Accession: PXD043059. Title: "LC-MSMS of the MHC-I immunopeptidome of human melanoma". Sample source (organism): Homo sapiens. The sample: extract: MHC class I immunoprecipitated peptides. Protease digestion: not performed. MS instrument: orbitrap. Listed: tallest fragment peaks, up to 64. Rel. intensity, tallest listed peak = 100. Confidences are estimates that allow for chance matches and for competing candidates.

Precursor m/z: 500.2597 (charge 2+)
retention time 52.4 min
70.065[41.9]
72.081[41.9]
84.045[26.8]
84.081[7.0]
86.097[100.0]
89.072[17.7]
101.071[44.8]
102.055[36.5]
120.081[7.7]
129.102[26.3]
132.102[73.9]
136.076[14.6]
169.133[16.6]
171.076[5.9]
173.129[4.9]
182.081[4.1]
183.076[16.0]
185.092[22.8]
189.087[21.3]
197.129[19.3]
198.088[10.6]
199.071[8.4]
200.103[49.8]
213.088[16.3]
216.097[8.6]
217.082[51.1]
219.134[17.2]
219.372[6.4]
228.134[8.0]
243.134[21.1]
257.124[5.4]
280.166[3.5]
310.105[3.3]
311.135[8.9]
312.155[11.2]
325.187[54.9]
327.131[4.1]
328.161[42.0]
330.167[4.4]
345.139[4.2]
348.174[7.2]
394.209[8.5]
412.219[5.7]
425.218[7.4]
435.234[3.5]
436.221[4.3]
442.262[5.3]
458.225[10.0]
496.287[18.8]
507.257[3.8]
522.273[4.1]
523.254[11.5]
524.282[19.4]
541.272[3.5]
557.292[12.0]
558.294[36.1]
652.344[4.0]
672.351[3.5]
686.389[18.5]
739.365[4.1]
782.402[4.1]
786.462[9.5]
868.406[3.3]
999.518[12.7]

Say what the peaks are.
y1 132.102, y3 348.174, y6 672.351, b2 200.103, b3 328.161, b4 425.218, b5 524.282, b6 652.344, b7 739.365, b8 868.406, y2-H2O 243.134, y3-H2O 330.167, y4-H2O 458.225, y5-H2O 557.292, y7-H2O 782.402, b2-NH3 183.076, b3-NH3 311.135, b5-NH3 507.257, a5 496.287, PV-CO internal 169.133, SE-CO internal 189.087, PV internal 197.129, QS-H2O internal 198.088, SE-H2O internal 199.071, QS internal 216.097, SE internal 217.082, VQ internal 228.134, QQ internal 257.124, QPV internal 325.187, QSE-H2O internal 327.131, QSE internal 345.139, PVQS internal 412.219, imm. P 70.065, imm. V 72.081, imm. E-H2O 84.045, imm. L/I 86.097, imm. Q 101.071, imm. E 102.055

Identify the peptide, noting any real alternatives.
AQQPVQSEL
Probability correct: 0.99
Close rivals: -

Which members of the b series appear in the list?
b2, b3, b4, b5, b6, b7 and b8.

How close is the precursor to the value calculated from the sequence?
The deviation from the calculated m/z of 500.2589 is +1.6 ppm.